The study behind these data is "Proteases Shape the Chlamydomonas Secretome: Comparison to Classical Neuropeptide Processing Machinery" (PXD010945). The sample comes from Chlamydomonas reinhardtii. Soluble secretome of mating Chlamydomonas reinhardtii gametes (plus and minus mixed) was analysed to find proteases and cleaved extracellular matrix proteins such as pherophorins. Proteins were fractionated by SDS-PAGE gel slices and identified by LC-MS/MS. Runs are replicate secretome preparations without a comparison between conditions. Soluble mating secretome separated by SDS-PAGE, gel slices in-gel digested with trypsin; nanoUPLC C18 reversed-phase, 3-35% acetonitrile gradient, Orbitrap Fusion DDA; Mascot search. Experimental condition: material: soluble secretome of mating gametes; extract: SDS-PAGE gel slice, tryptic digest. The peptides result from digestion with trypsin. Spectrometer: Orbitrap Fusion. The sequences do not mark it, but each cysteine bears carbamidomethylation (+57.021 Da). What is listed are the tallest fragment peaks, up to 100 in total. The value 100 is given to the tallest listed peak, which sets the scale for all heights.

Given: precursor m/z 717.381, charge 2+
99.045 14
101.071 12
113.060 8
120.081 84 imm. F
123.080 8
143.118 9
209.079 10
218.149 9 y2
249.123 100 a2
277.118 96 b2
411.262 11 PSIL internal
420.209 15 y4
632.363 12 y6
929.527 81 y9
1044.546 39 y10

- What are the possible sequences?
  * FEIDPSILVSDAK: 99%

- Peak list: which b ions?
  b2.

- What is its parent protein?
  Pherophorin domain-containing protein (CHLRE_06g263700v5, A0A2K3DMU5), residues 108 to 120.